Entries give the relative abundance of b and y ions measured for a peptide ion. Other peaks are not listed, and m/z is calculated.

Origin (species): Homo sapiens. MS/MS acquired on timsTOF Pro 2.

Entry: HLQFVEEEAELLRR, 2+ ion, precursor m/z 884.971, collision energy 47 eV
251.15	62	b2
526.28	48	b4
757.47	83	y6
886.51	73	y7
1012.47	80	b8
1015.55	67	y8
1325.64	64	b11
1390.73	100	y11
1594.82	41	b13

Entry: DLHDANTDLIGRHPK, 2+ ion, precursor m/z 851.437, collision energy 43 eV
381.22	100	y3
481.20	76	b4
594.35	25	y5
707.43	61	y6
767.33	80	b7
820.52	71	y7
882.36	67	b8
935.54	27	y8
995.44	68	b9
1108.53	38	b10
1150.63	29	y10
1221.67	73	y11
1336.70	53	y12
1458.71	70	b13

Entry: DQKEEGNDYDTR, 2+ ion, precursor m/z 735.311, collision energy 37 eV
276.17	100	y2
372.19	75	b3
501.23	85	b4
630.27	36	b5
669.28	71	y5
801.34	40	b7
840.35	43	y7
969.39	62	y8
1098.43	74	y9
1194.45	25	b10

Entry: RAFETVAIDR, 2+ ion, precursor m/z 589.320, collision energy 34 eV
403.23	45	y3
474.27	93	y4
504.26	45	b4
573.34	100	y5
605.30	54	b5
674.38	59	y6
704.37	78	b6
775.41	46	b7
803.43	64	y7
888.49	9	b8
950.49	47	y8
1003.52	72	b9
1021.53	66	y9

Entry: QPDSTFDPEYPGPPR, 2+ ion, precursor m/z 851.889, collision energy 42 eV
272.17	71	y2
426.25	65	y4
523.30	100	y5
676.29	46	b6
686.36	74	y6
791.32	47	b7
815.40	46	y7
912.46	77	y8
1027.48	76	y9
1174.55	72	y10

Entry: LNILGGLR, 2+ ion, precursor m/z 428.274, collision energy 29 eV
228.13	34	b2
341.22	60	b3
345.22	14	y3
402.25	100	y4
515.33	91	y5
628.41	45	y6
742.46	63	y7